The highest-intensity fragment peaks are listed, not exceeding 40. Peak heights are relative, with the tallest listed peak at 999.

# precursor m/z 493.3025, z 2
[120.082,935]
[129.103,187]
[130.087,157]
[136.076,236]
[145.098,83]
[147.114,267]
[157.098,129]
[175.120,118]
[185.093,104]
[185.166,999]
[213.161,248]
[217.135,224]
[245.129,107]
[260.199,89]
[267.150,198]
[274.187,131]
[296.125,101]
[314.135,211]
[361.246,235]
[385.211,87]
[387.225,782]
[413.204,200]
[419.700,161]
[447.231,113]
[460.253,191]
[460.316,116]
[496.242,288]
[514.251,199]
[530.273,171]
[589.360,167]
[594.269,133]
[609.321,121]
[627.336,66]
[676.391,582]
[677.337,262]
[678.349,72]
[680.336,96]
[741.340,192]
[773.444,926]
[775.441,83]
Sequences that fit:
1. IVPSEVTIK [99%]
Modifications: none
Precursor mass error: +5.0 ppm
Share of listed intensity explained: 59%
Backbone bonds with an ion: 7 of 8
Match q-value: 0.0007
Order not fixed by the main ion series: I1-V2
Marked peaks:
129.103: y1-H2O
130.087: y1-NH3
147.114: y1
157.098: int. PS-CO
185.093: int. PS
185.166: a2
213.161: b2
260.199: y2
296.125: int. PSE-H2O
314.135: int. PSE
361.246: y3
387.225: y7²⁺
413.204: int. VPSE
460.316: y4
514.251: int. PSEVT
589.360: y5
627.336: int. PSEVTI
676.391: y6
773.444: y7

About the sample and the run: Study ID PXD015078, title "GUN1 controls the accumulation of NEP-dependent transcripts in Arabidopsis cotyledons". In terms of species, the sample is from Arabidopsis thaliana. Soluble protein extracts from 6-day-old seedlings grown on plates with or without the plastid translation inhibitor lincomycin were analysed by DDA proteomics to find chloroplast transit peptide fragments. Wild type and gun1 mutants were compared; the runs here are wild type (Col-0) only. Enzyme: trypsin. The instrument was Q Exactive.